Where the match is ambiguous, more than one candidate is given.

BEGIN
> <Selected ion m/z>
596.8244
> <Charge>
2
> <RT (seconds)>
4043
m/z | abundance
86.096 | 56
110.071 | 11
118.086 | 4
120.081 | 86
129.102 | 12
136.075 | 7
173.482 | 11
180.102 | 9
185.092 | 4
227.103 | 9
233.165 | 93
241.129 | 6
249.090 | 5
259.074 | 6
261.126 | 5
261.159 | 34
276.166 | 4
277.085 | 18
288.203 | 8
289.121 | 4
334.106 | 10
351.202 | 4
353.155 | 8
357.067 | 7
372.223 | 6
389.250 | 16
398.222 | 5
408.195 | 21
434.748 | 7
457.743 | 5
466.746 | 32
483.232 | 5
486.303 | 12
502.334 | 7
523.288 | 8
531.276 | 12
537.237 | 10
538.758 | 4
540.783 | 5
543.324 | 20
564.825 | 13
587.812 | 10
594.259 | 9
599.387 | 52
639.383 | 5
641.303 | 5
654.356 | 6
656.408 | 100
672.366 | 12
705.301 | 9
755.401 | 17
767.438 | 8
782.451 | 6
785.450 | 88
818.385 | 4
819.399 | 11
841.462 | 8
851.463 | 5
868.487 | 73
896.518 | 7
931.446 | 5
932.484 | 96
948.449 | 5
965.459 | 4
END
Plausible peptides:
1) FIM[Oxidation]EGPLTRI (almost certain)
Modifications: oxidation on M3
Elemental formula: C54H89N13O15S
Calculated mass: 1191.6322 Da
Error: +1.7 ppm
Share of listed intensity explained: 78%
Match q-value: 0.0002
Neutral mass: 1191.634 Da
Fragment matches: 86.096 = imm. L/I; 120.081 = imm. F; 233.165 = a(2); 249.090 = internal-M[Oxidation]E-CO; 259.074 = internal-M[Oxidation]E-H2O; 261.126 = internal-IM[Oxidation]; 261.159 = b(2); 277.085 = internal-M[Oxidation]E; 288.203 = y(2); 334.106 = internal-M[Oxidation]EG; 372.223 = y(3)-NH3; 389.250 = y(3); 408.195 = b(3); 434.748 = y(8)-CH4SO++; 457.743 = y(8)-H2O++; 466.746 = y(8)++; 502.334 = y(4); 523.288 = y(9)++; 531.276 = b(9)++; 537.237 = b(4); 564.825 = precursor-CH4SO++; 587.812 = precursor-H2O++; 594.259 = b(5); 599.387 = y(5); 639.383 = y(6)-NH3; 656.408 = y(6); 767.438 = y(7)-H2O; 785.450 = y(7); 868.487 = y(8)-CH4SO; 932.484 = y(8)

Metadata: Organism: Homo sapiens. Conditions of this sample: run type: fraction series; strain: SK-N-MC expressing HLA-A*02:01; material: cells; health: Ewing sarcoma; treatment: interferon gamma; dose: 100 IU/mL; time: 24 h; extract: HLA class I peptides (bb7.2 immunoprecipitation); fraction: 1. Protease treatment was omitted before the peptides were measured. These are HCD spectra acquired on Orbitrap Fusion.